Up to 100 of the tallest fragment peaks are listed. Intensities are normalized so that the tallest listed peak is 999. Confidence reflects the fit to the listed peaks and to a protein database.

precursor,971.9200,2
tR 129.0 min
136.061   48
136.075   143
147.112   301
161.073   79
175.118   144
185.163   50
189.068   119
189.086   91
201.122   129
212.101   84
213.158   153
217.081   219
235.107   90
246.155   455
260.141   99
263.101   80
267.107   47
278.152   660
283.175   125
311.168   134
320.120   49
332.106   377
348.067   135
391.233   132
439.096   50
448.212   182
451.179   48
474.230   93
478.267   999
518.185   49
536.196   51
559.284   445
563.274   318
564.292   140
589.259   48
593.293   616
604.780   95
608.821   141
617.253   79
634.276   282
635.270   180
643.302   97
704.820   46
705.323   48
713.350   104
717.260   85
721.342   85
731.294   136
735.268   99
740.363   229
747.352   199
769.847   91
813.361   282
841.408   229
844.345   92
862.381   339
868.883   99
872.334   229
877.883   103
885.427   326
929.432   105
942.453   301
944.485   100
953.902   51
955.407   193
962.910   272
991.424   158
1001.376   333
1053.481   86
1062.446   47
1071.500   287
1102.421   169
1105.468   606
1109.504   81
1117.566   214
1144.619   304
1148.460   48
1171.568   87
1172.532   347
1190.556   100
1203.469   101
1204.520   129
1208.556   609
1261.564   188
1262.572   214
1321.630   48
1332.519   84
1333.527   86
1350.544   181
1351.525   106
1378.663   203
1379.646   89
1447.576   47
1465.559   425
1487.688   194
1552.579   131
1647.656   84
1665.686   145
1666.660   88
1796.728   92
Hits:
1) GMESC[Carbamidomethyl]GIHETTFN[Deamidated]SIMK, 99%
Molecular formula: C80H127N21O29S3
Calculated monoisotopic mass: 1941.8271 Da
Backbone bonds with an ion: 15 of 16
Neutral mass: 1941.825 Da
Marked peaks: 147.112 (y1 +K), 278.152 (y2 +M), 391.233 (y3 +I), 478.267 (y4 +S), 593.293 (y5 +N[Deamidated]), 740.363 (y6 +F), 841.408 (y7 +T), 942.453 (y8 +T), 1071.500 (y9 +E), 1208.556 (y10 +H), 604.780 (y10^2), 1321.630 (y11 +I), 1378.663 (y12 +G), 769.847 (y13^2 +C[Carbamidomethyl]), 813.361 (y14^2 +S), 877.883 (y15^2 +E), 189.068 (b2 +GM), 735.268 (b7), 872.334 (b8 +H), 1001.376 (b9 +E), 1102.421 (b10 +T), 1203.469 (b11 +T), 1350.544 (b12 +F), 1465.559 (b13 +N[Deamidated]), 1552.579 (b14 +S), 1665.686 (b15 +I), 1796.728 (b16 +M), 260.141 (y2-H2O), 1053.481 (y9-H2O), 1190.556 (y10-H2O), 868.883 (y15-H2O^2), 717.260 (b7-H2O), 1332.519 (b12-H2O), 1647.656 (b15-H2O), 161.073 (a2), 962.910 (precursor-H2O^2), 189.086 (internal ES-CO), 201.122 (internal SI), 217.081 (internal ES), 235.107 (internal FN[Deamidated]-CO), 263.101 (internal FN[Deamidated]), 267.107 (internal HE), 451.179 (internal TFN[Deamidated]S), 1333.527 (b12-H2O 13C)

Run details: This sample is of Homo sapiens origin. Recorded for this sample: material: glioblastoma cell line cells. The fragments were produced by HCD.